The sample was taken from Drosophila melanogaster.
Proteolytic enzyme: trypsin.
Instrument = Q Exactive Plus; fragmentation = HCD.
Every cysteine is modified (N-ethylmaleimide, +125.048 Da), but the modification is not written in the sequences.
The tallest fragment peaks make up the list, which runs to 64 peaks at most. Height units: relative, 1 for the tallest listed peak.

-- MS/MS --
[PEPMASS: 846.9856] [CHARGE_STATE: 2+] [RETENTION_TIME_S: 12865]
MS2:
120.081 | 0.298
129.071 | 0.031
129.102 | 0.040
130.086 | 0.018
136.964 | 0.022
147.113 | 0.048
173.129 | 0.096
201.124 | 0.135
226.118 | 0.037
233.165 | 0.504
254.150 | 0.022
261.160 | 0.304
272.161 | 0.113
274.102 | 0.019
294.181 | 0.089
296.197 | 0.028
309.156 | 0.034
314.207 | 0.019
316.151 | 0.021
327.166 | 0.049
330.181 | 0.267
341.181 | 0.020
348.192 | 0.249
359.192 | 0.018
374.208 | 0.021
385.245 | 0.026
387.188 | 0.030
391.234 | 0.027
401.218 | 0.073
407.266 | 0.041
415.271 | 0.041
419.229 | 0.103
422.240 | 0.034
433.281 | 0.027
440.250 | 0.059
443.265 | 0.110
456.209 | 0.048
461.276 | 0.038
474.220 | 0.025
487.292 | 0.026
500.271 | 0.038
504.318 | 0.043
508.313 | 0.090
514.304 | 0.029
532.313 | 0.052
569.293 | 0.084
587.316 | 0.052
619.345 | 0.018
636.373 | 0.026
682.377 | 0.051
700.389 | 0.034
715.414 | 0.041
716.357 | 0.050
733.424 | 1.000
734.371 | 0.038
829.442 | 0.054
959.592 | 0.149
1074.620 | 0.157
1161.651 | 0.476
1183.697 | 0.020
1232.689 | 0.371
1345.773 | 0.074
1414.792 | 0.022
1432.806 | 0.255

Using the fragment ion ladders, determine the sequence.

From precursor m/z 846.9856 and charge 2+, the neutral mass comes to 1691.957 Da.

Start at 19.018 (water plus a proton) and follow the y series from the C-terminus:
y1 147.113: +128.095 = K
y2 294.181: +147.068 = F
y3 407.266: +113.085 = L/I
y4 508.313: +101.047 = T
y5 636.373: +128.060 = Q
y6 733.424: +97.051 = P
y8 959.592: +226.168 = a gap consistent with L/I + L/I
y9 1074.620: +115.028 = D
y10 1161.651: +87.031 = S
y11 1232.689: +71.038 = A
y12 1345.773: +113.084 = L/I
y13 1432.806: +87.033 = S
How far from the last y ion to MH+? 260.16 = possibly F + L/I

b series, read from the N-terminus, starting from a proton (1.007):
b2 261.160: +260.153 = possibly F + L/I
b3 348.192: +87.032 = S
b4 461.276: +113.084 = L/I
b5 532.313: +71.037 = A
b6 619.345: +87.032 = S
b7 734.371: +115.026 = D

So far the sequence reads {260.153}SLASD{226.168}PQTLFK, with masses in place of the unread parts. L stands for leucine or isoleucine, which have the same mass.

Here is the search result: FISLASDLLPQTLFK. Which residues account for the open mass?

260.153: FI, 260.152 by calculation
226.168: LL, 226.168 by calculation
The whole peptide comes to 1691.950 Da, against 1691.957 measured.

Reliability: 99%
Fragment annotation: immonium F (120.08) | y1-H2O (129.10) | y1-NH3 (130.09) | y1 (147.11) | int(IS-CO) (173.13) | int(IS) (201.12) | int(PQ) (226.12) | a2 (233.17) | int(SLA-H2O) (254.15) | b2 (261.16) | int(SLA) (272.16) | int(ASD) (274.10) | y2 (294.18) | int(ISL-H2O) (296.20) | int(PQT-H2O) (309.16) | int(ISL) (314.21) | int(SDL) (316.15) | int(PQT) (327.17) | b3-H2O (330.18) | b3 (348.19) | int(SLAS) (359.19) | int(ISLA) (385.25) | int(LASD) (387.19) | y3 (407.27) | a4 (433.28) | int(LPQT) (440.25) | b4-H2O (443.27) | b4 (461.28) | a5 (504.32) | y4 (508.31) | b5-H2O (514.30) | b5 (532.31) | int(PQTLF) (587.32) | b6 (619.35) | y5 (636.37) | y6-H2O (715.41) | b7-H2O (716.36) | y6 (733.42) | b7 (734.37) | b8-H2O (829.44) | y8 (959.59) | y9 (1074.62) | y10 (1161.65) | y11 (1232.69) | y12 (1345.77) | y13-H2O (1414.79) | y13 (1432.81)